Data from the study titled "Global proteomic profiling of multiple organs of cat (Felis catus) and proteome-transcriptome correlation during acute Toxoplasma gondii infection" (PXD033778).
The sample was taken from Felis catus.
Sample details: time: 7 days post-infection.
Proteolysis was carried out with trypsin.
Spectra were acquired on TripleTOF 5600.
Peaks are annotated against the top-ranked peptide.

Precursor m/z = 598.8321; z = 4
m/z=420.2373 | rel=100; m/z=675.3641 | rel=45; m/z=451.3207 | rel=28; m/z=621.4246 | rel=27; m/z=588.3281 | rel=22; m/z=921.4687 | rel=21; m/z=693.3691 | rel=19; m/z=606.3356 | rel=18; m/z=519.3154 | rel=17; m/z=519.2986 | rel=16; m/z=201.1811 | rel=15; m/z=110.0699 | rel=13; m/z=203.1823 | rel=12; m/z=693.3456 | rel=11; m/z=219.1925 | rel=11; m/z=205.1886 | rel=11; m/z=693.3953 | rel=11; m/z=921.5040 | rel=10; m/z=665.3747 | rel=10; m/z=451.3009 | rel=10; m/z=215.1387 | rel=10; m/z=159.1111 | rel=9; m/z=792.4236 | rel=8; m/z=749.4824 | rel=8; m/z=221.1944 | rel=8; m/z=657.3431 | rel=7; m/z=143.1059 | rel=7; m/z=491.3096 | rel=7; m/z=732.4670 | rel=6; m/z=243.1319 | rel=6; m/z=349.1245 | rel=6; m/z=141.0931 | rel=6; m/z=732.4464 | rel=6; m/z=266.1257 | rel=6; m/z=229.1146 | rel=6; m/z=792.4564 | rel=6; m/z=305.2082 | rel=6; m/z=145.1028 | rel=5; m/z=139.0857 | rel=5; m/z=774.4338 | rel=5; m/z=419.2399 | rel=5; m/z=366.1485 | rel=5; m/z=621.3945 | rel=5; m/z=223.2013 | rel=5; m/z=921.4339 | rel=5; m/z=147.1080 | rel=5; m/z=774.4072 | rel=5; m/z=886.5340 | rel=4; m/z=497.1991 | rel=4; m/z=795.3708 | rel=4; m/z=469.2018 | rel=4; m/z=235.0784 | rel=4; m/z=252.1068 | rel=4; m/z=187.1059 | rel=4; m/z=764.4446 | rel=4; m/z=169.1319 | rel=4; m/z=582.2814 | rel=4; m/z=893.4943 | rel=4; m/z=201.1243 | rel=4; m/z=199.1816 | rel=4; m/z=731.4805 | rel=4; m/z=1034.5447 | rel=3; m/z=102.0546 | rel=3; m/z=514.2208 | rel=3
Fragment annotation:
b1: 420.2373
b4-H2O: 675.3641
y1: 451.3207
y3: 621.4246
b3-H2O: 588.3281
b6: 921.4687
b4: 693.3691
b3: 606.3356
b2: 519.3154
imm H: 110.0699
a4: 665.3747
int EL-CO: 215.1387
int VS-CO: 159.1111
y11-NH3^2: 792.4236
y4: 749.4824
a2: 491.3096
int EL: 243.1319
y4-NH3: 732.4464
int HQ: 266.1257
b5-H2O: 774.4338
int NNH: 366.1485
y5: 886.5340
int NH: 252.1068
int VS: 187.1059
imm E: 102.0546
Ranking:
1) [iTRAQ8plex]-DVSSVELLMNNHQGIK[iTRAQ8plex] [0.99]
PTMs: an iTRAQ 8-plex tag on the N-terminus and an iTRAQ 8-plex tag on K16; Bond coverage: 9 of 15; Protein: Spectrin beta chain (SPTBN1, A0ABI7VQT8); Observed mass: 2391.299 Da; Residues the ladder does not order: V5-E6, L7-N11, G14-I15